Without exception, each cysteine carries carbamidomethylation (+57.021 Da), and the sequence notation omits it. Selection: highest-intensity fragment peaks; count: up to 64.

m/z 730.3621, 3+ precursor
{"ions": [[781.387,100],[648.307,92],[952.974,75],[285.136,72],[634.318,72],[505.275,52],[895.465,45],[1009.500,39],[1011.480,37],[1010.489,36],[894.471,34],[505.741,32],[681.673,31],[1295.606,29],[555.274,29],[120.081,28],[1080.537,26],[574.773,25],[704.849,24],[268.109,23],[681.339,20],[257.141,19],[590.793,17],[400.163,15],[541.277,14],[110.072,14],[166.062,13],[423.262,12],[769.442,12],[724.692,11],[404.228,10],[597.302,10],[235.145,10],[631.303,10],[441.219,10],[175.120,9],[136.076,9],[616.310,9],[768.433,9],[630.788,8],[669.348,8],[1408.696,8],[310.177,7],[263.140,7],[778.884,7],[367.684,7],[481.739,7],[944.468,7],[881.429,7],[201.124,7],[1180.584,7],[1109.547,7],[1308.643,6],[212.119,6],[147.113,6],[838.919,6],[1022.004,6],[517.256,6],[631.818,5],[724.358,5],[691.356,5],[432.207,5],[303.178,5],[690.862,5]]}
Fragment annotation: 175.120 y1, 303.178 y2, 404.228 y3, 505.275 y4, 634.318 y5, 781.387 y6, 894.471 y7, 1009.500 y8, 1080.537 y9, 1308.643 y11, 838.919 y14^2+, 895.465 y15^2+, 952.974 y16^2+, 681.339 y17^3+, 285.136 b2, 400.163 b3, 669.348 b5, 881.429 b7, 441.219 b7^2+, 505.741 b8^2+, 1109.547 b9, 555.274 b9^2+, 1180.584 b10, 590.793 b10^2+, 1295.606 b11, 648.307 b11^2+, 1408.696 b12, 704.849 b12^2+, 616.310 y5-H2O, 944.468 y16-NH3^2+, 257.141 a2, 724.358 precursor-H2O^3+, 724.692 precursor-NH3^3+, 110.072 imm(H), 120.081 imm(F), 681.673 y17^3+ iso1
Matches: {"FHDLRPDEVADLFQ[Deamidated]TTQR": "confident, 99%"}
Mods: deamidation on Q14; Explained intensity: 76%; Backbone bonds with an ion: 16 of 17; From protein: Bis(5'-adenosyl)-triphosphatase (FHIT, P49789); Protein positions: 47-64; Neutral mass: 2188.064 Da; Order not fixed by the main ion series: P6-D7

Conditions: The sample was sourced from Homo sapiens. For digestion, trypsin was used. The fragments were produced by HCD.